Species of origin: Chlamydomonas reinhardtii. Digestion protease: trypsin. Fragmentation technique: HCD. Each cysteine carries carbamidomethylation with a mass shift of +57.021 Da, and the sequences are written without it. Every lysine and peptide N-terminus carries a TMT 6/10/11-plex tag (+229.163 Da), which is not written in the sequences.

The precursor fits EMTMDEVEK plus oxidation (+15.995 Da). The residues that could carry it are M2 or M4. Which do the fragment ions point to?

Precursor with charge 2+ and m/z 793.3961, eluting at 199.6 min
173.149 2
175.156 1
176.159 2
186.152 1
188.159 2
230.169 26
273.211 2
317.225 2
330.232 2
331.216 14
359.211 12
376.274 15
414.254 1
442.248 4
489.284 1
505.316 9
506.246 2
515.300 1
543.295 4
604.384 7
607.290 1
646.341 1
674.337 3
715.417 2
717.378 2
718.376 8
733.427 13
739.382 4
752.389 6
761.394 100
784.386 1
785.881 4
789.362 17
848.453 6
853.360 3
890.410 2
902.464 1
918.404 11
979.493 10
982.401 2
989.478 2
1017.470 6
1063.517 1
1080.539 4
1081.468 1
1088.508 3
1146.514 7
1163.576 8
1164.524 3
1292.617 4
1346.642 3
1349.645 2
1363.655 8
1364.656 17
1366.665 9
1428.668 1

Ion(s) b2 at 506.246, y6 at 979.493 and y7 at 1080.539: match for M2, no match for M4. The site turns out to be M2: EM(+15.99)TMDEVEK.

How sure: firm
Peak annotations: precursor-CH4SO^2+ 761.394, cleaved tag 230.169, b5-CH4SO 789.362, y1 376.274, a1 331.216, y4 733.427, b1 359.211, b6-CH4SO 918.404, y6 979.493, y2 505.316, y8-CH4SO 1163.576, b8-CH4SO 1146.514, y3 604.384, y5 848.453, b7-CH4SO 1017.470, y7 1080.539, b2-CH4SO 442.248, b3-CH4SO 543.295, b4-CH4SO 674.337, b5 853.360, b6 982.401, y4-H2O 715.417, b2 506.246, b7 1081.468, y7-NH3 1063.517, b3 607.290, precursor-H2O^2+ 784.386